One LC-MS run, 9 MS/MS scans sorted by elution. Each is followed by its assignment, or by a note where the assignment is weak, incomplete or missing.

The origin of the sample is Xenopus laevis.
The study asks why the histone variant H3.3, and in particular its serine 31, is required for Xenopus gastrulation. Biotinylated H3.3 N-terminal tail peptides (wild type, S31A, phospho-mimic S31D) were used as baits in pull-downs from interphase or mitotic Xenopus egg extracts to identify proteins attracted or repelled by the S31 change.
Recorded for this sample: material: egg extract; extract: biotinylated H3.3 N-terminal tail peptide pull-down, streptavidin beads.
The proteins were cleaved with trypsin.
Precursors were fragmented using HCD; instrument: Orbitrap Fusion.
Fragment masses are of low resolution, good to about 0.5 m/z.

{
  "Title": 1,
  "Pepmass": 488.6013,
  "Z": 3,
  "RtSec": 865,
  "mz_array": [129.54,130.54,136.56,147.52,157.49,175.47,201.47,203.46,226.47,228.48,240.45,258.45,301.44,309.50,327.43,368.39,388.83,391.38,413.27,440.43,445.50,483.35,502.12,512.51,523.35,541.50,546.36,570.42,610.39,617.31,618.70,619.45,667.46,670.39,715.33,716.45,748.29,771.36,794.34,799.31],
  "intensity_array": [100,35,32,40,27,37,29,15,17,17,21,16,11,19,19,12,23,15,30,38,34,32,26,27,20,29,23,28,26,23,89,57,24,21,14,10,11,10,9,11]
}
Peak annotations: y6 794.34; y10²⁺ 618.70; y10³⁺ 413.27; b4 440.43; b5 +T 541.50; b6 +E 670.39; b5-H2O 523.35; y1 or y2²⁺ 147.52
Candidate: ARVITEEEKNFK
Assignment confidence: 0.75
Lower-ranked matches: none close

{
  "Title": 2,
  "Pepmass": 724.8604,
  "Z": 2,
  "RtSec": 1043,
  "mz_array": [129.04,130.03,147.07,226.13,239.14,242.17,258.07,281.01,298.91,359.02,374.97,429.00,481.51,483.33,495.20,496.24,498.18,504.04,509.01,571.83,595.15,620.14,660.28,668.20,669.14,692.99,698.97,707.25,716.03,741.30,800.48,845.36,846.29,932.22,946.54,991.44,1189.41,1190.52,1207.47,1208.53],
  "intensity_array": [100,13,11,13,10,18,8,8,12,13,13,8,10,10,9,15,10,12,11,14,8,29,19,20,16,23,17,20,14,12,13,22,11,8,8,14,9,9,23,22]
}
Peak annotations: no ion series assigned
Candidate: not identified

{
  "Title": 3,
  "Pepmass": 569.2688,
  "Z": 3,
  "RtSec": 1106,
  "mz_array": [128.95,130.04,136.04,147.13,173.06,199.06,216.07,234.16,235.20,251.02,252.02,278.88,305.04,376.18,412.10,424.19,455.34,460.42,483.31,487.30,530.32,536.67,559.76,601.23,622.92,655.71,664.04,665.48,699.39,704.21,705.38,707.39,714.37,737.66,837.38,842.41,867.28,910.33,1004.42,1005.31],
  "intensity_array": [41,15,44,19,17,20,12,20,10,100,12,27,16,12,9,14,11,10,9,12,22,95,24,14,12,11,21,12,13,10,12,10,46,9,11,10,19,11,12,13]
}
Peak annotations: y1 +K 147.13; y2 +S 234.16; y3 +A 305.04; y4 +A 376.18; y7 +LSQ 704.21; y8 +Y 867.28; y9 +H 1004.42; y12²⁺ +NAH 664.04; y13²⁺ +T 714.37; b2 +DY 278.88; y1-H2O 128.95; y2-H2O 216.07; y13-H2O²⁺ 705.38; a2 251.02; Imm-Y 136.04
Candidate: DYTNAHHYLSQAASK
Assignment confidence: 0.99
Lower-ranked matches: none close
Error: -0.6 ppm

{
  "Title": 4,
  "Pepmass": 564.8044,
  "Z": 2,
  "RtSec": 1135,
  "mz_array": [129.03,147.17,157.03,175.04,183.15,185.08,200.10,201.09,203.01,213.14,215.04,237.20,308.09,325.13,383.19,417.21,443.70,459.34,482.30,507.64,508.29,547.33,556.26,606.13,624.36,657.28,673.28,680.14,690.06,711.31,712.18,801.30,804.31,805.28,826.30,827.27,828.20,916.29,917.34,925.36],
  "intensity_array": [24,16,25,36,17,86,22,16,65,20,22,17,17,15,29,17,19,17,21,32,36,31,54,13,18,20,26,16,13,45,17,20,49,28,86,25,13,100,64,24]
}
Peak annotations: y1 +R 175.04; y3 +IE 417.21; y5 +QQ 673.28; y6 +Q 801.30; y7 +D 916.29; b2 +VI 213.14; y1-H2O 157.03; a2 185.08; y7 13C 917.34
Candidate: VIDQQQIER
Assignment confidence: 0.80
Lower-ranked matches: none close

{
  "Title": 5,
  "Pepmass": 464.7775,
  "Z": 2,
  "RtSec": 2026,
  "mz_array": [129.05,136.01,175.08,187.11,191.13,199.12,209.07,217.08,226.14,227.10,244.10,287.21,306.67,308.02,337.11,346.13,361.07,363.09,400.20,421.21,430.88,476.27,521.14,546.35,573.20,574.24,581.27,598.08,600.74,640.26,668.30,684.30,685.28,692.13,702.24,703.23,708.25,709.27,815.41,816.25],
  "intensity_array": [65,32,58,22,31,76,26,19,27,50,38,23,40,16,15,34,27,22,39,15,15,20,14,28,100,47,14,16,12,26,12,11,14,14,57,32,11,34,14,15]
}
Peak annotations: y1 +R 175.08; y3 +TS 363.09; y4 +L 476.27; y5 +P 573.20; y5²⁺ 287.21; y6 +E 702.24; y7 +I 815.41; b2 +II 227.10; y2-H2O 244.10; y3-NH3 346.13; y6-H2O 684.30; y6-NH3 685.28; b2-H2O 209.07; a2 199.12; y5 13C 574.24; y6 13C 703.23
Candidate: IIEPLTSR
Assignment confidence: 0.95
Lower-ranked matches: none close
Error: +1.6 ppm
Protein's organism: Xenopus laevis

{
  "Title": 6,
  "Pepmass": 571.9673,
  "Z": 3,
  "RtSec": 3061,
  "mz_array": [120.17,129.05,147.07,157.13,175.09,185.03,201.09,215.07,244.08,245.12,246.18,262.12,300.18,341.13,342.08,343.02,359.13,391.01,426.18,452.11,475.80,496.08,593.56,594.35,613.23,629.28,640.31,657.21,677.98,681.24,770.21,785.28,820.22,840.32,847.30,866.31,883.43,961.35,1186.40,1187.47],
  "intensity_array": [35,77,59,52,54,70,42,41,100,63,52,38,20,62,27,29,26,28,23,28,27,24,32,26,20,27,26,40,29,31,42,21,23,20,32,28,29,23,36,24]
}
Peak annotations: no ion series assigned
Candidate: no confident match

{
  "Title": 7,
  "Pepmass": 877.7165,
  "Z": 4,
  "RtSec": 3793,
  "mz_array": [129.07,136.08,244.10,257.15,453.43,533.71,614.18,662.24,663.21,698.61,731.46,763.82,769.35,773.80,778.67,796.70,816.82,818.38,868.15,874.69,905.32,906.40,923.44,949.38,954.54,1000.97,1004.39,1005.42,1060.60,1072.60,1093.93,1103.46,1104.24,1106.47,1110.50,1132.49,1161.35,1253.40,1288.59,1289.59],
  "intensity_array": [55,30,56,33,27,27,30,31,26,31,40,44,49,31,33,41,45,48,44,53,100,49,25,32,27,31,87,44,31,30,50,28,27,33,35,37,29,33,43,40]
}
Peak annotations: y6 662.24; y8 +GV 818.38; y9 +S 905.32; y10 +V 1004.39; y11 +V 1103.46; y14 +GGA 1288.59; b9 923.44; b18²⁺ 954.54; b21²⁺ +NVV 1110.50; b23³⁺ +GG 778.67; y1-H2O 129.07; y9²⁺ or b9-H2O²⁺ 453.43; y9 13C 906.40; y10 13C 1005.42; y14 13C 1289.59
Candidate: EGVVHSVNTVAEKTKEQANVVGGAVVSGVNQVSSK
Assignment confidence: 0.90
Lower-ranked matches: none close
Error: +1.1 ppm
Protein's organism: Xenopus laevis

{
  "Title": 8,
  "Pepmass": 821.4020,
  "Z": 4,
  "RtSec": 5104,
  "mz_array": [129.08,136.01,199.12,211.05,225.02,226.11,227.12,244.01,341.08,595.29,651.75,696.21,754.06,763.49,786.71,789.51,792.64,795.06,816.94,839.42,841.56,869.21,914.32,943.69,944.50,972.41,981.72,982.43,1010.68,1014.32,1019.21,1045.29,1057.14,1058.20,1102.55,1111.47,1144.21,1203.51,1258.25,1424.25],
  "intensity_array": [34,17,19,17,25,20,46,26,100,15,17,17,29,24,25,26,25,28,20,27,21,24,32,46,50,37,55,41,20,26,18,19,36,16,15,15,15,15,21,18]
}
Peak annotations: no ion series assigned
Candidate: unassigned

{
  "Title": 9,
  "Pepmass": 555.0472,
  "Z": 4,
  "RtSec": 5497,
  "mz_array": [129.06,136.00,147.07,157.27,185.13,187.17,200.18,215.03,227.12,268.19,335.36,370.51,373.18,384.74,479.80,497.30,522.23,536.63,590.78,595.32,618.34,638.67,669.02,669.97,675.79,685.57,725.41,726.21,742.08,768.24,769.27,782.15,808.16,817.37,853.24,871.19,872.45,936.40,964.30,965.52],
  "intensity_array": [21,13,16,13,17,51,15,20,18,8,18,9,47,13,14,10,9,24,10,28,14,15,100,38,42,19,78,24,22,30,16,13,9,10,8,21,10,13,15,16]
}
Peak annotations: y1 +K 147.07; y3 +PE 373.18; y3²⁺ 187.17; y10²⁺ 595.32; y11²⁺ +F 669.02; y12²⁺ +I 725.41; b6²⁺ 335.36; b7 +V 768.24; b7²⁺ 384.74; b14²⁺ 808.16; y1-H2O 129.06; b7 13C 769.27
Candidate: TQRPADVIFSTIREMVPEK
Assignment confidence: 0.90
Lower-ranked matches: none close
Error: -1.2 ppm